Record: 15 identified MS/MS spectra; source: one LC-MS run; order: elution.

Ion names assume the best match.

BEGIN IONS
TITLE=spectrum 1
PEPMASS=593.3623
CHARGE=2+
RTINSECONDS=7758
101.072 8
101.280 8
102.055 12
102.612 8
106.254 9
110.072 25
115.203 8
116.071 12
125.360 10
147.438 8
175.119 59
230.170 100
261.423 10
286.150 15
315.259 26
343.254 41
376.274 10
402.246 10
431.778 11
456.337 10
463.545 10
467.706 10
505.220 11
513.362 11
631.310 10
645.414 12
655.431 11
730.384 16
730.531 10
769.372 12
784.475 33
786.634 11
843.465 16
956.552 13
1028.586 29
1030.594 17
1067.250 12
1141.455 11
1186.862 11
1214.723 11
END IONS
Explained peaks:
175.119: y1 +R
402.246: y3 +VQ
730.384: y7
843.465: y8 +L
343.254: b1 +[+229.1629]-L
456.337: b2 +L
513.362: b3 +G
655.431: b5 +AA
784.475: b6 +E
286.150: y2-NH3
315.259: a1
101.072: Imm-Q
102.055: Imm-E
230.170: tag ion
What it could be: {"[+229.1629]-LLGAAEVQR": 0.99}
Precursor mass error: +1.7 ppm | Backbone bonds with an ion: 6 of 8 | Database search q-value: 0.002 | Order not fixed by the main ion series: V7-Q8

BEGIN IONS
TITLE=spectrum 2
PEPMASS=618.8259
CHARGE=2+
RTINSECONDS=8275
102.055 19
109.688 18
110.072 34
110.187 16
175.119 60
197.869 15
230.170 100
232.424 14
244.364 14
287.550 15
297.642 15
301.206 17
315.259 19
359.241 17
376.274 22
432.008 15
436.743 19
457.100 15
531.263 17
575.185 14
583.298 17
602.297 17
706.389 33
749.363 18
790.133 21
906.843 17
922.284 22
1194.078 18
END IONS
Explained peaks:
175.119: y1 +R
359.241: y3 +AL
706.389: y6 +AFE
301.206: b1 +[+229.1629]-A
531.263: b3 +DD
602.297: b4 +A
749.363: b5 +F
102.055: Imm-E
230.170: tag ion
What it could be: {"[+229.1629]-ADDAFEALR": 0.99}
Precursor mass error: +1.9 ppm | Backbone bonds with an ion: 6 of 8 | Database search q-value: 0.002 | Order not fixed by the main ion series: A7-L8

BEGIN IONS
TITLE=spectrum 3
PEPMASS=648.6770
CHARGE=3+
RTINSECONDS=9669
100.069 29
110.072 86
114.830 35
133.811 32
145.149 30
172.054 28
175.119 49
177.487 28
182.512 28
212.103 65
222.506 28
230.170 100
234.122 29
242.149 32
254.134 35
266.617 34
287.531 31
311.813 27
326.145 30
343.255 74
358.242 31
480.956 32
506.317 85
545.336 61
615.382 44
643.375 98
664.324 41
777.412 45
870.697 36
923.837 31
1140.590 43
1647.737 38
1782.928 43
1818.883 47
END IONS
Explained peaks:
175.119: y1 +R
664.324: y6
777.412: y7 +L
343.255: b1 +[+229.1629]-L
506.317: b2 +Y
643.375: b3 +H
615.382: a3
326.145: internal-PNN
110.072: Imm-H
230.170: tag ion
What it could be: {"[+229.1629]-LYHPNNAQLGMAVMR": 0.90}
Precursor mass error: +1.0 ppm | Backbone bonds with an ion: 6 of 14 | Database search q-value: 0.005 | Order not fixed by the main ion series: P4-Q8, G10-M14

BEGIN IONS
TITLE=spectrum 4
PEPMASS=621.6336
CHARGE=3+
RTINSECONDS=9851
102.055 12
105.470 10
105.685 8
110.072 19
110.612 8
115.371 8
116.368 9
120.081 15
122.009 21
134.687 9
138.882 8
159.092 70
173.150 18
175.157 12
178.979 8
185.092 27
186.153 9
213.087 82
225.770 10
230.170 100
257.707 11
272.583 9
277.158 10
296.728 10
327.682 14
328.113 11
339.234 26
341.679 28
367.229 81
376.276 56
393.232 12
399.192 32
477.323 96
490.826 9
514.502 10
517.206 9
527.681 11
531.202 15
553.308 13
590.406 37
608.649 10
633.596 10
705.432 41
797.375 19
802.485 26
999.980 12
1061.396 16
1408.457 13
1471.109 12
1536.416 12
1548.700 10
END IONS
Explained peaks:
376.276: y1 +K[+229.1629]
477.323: y2 +T
590.406: y3 +L
705.432: y4 +D
802.485: y5 +P
367.229: b1 +[+229.1629]-H
553.308: b2 +W
277.158: b2²⁺
341.679: b3²⁺ +E
797.375: b4 +D
399.192: b4²⁺
1061.396: b6 +C[+45.9877]D
531.202: b6²⁺
393.232: y5-NH3²⁺
339.234: a1
185.092: internal-DP-CO
213.087: internal-DP
328.113: internal-DPD
102.055: Imm-E
110.072: Imm-H
159.092: Imm-W
230.170: tag ion
What it could be: {"[+229.1629]-HWEDC[+45.9877]DPDLTK[+229.1629]": 0.99}
Precursor mass error: +2.4 ppm | Backbone bonds with an ion: 9 of 10 | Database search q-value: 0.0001 | Order not fixed by the main ion series: C5-D6

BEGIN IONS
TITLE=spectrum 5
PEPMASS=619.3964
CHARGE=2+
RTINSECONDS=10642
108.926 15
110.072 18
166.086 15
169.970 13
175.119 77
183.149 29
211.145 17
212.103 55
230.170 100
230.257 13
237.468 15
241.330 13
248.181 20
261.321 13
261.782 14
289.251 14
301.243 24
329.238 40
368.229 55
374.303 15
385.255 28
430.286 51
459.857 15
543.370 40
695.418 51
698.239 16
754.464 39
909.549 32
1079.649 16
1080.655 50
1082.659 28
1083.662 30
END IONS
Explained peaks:
175.119: y1 +R
385.255: y3 +PI
695.418: y6 +PNV
909.549: y8 +TI
329.238: b1 +[+229.1629]-V
430.286: b2 +T
543.370: b3 +I
754.464: b5 +PN
368.229: y3-NH3
301.243: a1
183.149: internal-IP-CO
211.145: internal-IP
212.103: internal-PN
230.170: tag ion
What it could be: {"[+229.1629]-VTIPNVPIR": 0.99}
Precursor mass error: +2.1 ppm | Backbone bonds with an ion: 6 of 8 | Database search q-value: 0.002 | Order not fixed by the main ion series: P4-N5, P7-I8

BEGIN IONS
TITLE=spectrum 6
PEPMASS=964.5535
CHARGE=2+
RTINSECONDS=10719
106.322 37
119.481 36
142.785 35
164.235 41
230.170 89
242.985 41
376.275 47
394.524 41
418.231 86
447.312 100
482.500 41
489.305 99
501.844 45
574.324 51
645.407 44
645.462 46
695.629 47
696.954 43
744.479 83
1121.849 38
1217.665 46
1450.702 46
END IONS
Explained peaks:
376.275: y1 +K[+229.1629]
447.312: y2 +A
744.479: y5 +PTV
418.231: b2 +[+229.1629]-MG
574.324: b4 +VG
489.305: a3
230.170: tag ion
What it could be: {"[+229.1629]-MGVGPPLDSTPTVAK[+229.1629]": 0.90}
Precursor mass error: +3.6 ppm | Backbone bonds with an ion: 5 of 14 | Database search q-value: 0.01 | Order not fixed by the main ion series: M1-G2, V3-G4, P5-T10, P11-V13

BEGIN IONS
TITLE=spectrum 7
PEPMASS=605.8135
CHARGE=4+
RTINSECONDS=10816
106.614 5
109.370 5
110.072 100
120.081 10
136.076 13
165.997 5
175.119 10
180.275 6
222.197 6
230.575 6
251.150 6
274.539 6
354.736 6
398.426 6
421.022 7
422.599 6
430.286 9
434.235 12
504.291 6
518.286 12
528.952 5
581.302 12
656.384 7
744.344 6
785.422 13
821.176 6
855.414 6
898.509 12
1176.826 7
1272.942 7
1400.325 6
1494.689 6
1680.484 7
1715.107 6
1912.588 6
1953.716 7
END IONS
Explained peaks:
175.119: y1 +R
434.235: y4 +TSA
581.302: y5 +F
430.286: b2 +[+229.1629]-VT
656.384: b4 +PE
785.422: b5 +E
898.509: b6 +L
518.286: b7²⁺ +H
251.150: internal-LH
110.072: Imm-H
120.081: Imm-F
136.076: Imm-Y
What it could be: {"[+229.1629]-VTPEELHYYVQNHFTSAR": 0.90}
Precursor mass error: +5.2 ppm | Backbone bonds with an ion: 8 of 17 | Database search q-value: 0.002 | Order not fixed by the main ion series: V1-T2, P3-E4, Y8-H13, T15-A17

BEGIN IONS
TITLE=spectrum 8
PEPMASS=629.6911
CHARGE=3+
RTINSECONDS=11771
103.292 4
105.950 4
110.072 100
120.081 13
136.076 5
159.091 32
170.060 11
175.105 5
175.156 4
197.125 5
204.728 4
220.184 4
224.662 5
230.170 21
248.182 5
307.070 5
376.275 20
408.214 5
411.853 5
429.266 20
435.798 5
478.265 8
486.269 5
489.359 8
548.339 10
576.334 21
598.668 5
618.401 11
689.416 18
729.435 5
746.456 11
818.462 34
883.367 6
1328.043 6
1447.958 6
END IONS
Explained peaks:
376.275: y1 +K[+229.1629]
489.359: y2 +L
618.401: y3 +E
746.456: y4 +Q
429.266: b2 +[+229.1629]-AQ
576.334: b3 +F
689.416: b4 +L
818.462: b5 +E
478.265: b6²⁺ +H
729.435: y4-NH3
548.339: a3
110.072: Imm-H
120.081: Imm-F
159.091: Imm-W
230.170: tag ion
What it could be: {"[+229.1629]-AQFLEHWQELK[+229.1629]": 0.99}
Precursor mass error: +3.1 ppm | Backbone bonds with an ion: 9 of 10 | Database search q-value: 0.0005 | Order not fixed by the main ion series: A1-Q2

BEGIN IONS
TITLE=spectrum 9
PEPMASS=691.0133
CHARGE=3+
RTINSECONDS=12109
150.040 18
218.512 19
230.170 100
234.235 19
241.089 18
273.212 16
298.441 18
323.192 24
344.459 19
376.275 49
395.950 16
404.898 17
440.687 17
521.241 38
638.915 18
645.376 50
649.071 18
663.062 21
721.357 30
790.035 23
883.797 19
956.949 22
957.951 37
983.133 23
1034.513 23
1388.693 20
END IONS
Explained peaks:
376.275: y1 +K[+229.1629]
645.376: y4 +PGD
323.192: y4²⁺
521.241: b3 +[+229.1629]-AC[+45.9877]A
721.357: b5 +LS
1034.513: b8 +IAE
273.212: a1
230.170: tag ion
What it could be: {"[+229.1629]-AC[+45.9877]ALSIAESC[+45.9877]RPGDK[+229.1629]": 0.90}
Precursor mass error: +2.2 ppm | Backbone bonds with an ion: 5 of 14 | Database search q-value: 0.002 | Order not fixed by the main ion series: A1-A3, L4-S5, I6-E8, S9-R11, P12-D14

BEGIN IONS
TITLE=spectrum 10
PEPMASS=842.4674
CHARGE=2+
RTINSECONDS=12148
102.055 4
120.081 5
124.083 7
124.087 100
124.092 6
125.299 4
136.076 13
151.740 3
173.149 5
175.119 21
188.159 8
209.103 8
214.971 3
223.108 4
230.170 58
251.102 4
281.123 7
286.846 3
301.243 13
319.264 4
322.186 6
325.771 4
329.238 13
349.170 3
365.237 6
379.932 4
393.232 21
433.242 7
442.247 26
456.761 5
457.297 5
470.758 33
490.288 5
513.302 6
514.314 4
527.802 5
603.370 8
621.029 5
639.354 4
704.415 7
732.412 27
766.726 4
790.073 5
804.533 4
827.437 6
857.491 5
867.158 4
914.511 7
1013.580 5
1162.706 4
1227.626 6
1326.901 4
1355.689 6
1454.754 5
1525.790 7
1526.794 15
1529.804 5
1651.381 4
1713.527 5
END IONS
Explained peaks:
175.119: y1 +R
322.186: y2 +F
827.437: y7
1227.626: y11
1355.689: y12 +Q
329.238: b1 +[+229.1629]-V
457.297: b2 +Q
514.314: b3 +G
857.491: b6 +LTE
914.511: b7 +G
1013.580: b8 +V
301.243: a1
102.055: Imm-E
120.081: Imm-F
136.076: Imm-Y
230.170: tag ion
What it could be: {"[+229.1629]-VQGLTEGVSYVFR": 0.99}
Precursor mass error: +0.5 ppm | Backbone bonds with an ion: 8 of 12 | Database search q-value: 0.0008 | Order not fixed by the main ion series: L4-E6, S9-V11

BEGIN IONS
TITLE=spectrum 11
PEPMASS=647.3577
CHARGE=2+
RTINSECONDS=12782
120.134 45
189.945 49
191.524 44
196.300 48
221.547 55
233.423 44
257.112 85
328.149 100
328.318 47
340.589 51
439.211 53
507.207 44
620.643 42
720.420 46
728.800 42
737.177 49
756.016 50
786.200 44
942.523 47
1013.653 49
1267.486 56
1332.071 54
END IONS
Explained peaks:
720.420: y4
257.112: b2 +[+42.0106]-VD
328.149: b3 +A
What it could be: {"[+42.0106]-VDAFVGTWK[+229.1629]": 0.90}
Precursor mass error: +3.1 ppm | Backbone bonds with an ion: 3 of 8 | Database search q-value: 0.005 | Order not fixed by the main ion series: V1-D2, F4-V5, G6-K9

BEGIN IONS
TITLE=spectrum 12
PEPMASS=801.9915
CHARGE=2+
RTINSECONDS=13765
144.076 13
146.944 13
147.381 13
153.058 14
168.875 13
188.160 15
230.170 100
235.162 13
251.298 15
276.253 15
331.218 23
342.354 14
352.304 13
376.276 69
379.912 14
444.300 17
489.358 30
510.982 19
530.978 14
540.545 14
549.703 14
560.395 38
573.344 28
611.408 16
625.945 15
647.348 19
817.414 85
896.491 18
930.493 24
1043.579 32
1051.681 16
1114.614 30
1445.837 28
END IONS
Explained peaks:
376.276: y1 +K[+229.1629]
489.358: y2 +L
560.395: y3 +A
331.218: b1 +[+229.1629]-T
444.300: b2 +L
573.344: b3 +E
817.414: b5 +ED
930.493: b6 +L
1043.579: b7 +L
1114.614: b8 +A
230.170: tag ion
What it could be: {"[+229.1629]-TLEEDLLALK[+229.1629]": 0.99}
Precursor mass error: +2.4 ppm | Backbone bonds with an ion: 8 of 9 | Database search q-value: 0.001 | Order not fixed by the main ion series: E4-D5

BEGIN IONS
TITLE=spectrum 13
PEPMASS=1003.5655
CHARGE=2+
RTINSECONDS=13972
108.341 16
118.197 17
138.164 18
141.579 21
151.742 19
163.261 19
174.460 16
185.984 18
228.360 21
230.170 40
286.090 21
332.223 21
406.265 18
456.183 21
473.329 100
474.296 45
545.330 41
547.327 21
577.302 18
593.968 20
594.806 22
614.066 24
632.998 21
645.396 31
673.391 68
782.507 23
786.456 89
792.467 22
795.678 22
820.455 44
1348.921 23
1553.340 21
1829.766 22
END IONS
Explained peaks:
473.329: y2 +PK[+229.1629]
786.456: y5 +PSE
474.296: b2 +[+229.1629]-ML
545.330: b3 +A
673.391: b4 +Q
820.455: b5 +F
645.396: a4
792.467: a5
230.170: tag ion
What it could be: {"[+229.1629]-MLAQFPFGVPSEPK[+229.1629]": 0.90}
Precursor mass error: +2.6 ppm | Backbone bonds with an ion: 6 of 13 | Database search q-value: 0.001 | Order not fixed by the main ion series: M1-L2, P6-V9, P10-E12, P13-K14

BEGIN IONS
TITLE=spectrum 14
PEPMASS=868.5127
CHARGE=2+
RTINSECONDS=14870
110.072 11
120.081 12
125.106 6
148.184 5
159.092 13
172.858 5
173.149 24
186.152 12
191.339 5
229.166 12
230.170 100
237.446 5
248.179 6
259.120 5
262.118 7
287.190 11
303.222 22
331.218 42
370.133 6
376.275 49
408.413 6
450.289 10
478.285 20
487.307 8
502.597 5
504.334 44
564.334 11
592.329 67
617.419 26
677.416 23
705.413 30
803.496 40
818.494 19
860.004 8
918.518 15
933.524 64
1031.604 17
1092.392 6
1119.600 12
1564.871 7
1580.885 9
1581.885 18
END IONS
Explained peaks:
376.275: y1 +K[+229.1629]
504.334: y2 +Q
617.419: y3 +I
803.496: y4 +W
918.518: y5 +D
1031.604: y6 +L
331.218: b1 +[+229.1629]-T
478.285: b2 +F
592.329: b3 +N
705.413: b4 +I
818.494: b5 +L
933.524: b6 +D
1119.600: b7 +W
487.307: y2-NH3
303.222: a1
450.289: a2
564.334: a3
677.416: a4
860.004: p-NH3²⁺
262.118: internal-FN
120.081: Imm-F
159.092: Imm-W
230.170: tag ion
What it could be: {"[+229.1629]-TFNILDWIQK[+229.1629]": 0.99}
Precursor mass error: +2.0 ppm | Backbone bonds with an ion: 9 of 9 | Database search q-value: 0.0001 | Order not fixed by the main ion series: none

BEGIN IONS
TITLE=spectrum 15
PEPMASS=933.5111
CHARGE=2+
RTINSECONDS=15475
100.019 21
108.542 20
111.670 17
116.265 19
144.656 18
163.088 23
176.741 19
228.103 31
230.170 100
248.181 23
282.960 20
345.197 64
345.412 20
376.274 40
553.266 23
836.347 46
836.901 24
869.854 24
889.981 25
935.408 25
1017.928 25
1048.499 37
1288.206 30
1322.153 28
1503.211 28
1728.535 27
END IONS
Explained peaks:
376.274: y1 +K[+229.1629]
345.197: b1 +[+229.1629]-D
836.347: b5
935.408: b6 +V
1048.499: b7 +L
230.170: tag ion
What it could be: {"[+229.1629]-DIC[+45.9877]NDVLSLLEK[+229.1629]": 0.90}
Precursor mass error: +1.7 ppm | Backbone bonds with an ion: 5 of 11 | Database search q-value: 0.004 | Order not fixed by the main ion series: I2-D5, S8-E11

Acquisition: The specimen is from Oryctolagus cuniculus. Peptides were generated by digestion with trypsin. The instrument was Q Exactive, and the fragmentation method was HCD.